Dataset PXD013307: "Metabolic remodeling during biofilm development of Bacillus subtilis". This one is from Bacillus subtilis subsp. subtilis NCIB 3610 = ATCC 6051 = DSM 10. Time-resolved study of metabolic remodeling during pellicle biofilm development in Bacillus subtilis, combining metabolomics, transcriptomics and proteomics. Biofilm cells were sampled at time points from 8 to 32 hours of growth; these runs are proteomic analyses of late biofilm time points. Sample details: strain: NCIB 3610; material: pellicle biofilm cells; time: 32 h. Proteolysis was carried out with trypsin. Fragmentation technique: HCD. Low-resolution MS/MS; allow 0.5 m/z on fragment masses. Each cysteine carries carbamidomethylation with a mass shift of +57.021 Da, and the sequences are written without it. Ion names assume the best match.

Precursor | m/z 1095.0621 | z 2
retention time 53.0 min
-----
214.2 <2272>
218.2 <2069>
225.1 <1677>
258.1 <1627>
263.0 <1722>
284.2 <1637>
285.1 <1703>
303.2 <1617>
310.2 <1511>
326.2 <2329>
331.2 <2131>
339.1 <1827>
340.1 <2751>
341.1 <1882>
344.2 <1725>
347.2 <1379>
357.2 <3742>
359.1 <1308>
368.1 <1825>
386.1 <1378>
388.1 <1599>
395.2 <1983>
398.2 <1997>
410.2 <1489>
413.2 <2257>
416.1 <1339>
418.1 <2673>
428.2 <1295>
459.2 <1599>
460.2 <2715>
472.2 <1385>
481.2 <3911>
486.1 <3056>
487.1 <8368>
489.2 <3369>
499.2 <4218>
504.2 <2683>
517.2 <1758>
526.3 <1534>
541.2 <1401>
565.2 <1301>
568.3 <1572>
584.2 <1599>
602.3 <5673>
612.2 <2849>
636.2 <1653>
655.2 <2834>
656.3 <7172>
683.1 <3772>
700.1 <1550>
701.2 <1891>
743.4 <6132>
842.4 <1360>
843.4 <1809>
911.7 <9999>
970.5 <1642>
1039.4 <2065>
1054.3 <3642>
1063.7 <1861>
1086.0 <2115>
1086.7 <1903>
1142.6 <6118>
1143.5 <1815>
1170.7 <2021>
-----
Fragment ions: 218.2 y(2)+ +AK, 331.2 y(3)+ +I, 460.2 y(4)+ +E, 656.3 y(6)+ +PV, 743.4 y(7)+ +S, 842.4 y(8)+ +V, 970.5 y(9)+ +Q, 1142.6 y(11)+ +GD, 357.2 b(3)+ +QLD, 504.2 b(4)+ +M[Oxidation], 225.1 b(2)-NH3+, 339.1 b(3)-H2O+, 340.1 b(3)-NH3+, 486.1 b(4)-H2O+, 487.1 b(4)-NH3+, 584.2 b(5)-NH3+, 214.2 a(2)+, 1086.0 p-H2O++, 1143.5 y(11)+ isotope
Candidates:
- QLDM[Oxidation]PVFSLGDQVSPVEIAK: confident
Formula: C97H157N23O32S; Mass error: +0.5 ppm; Bonds covered: 10 of 19; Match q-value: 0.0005; Taxon: Bacillus subtilis; Observed mass: 2188.110 Da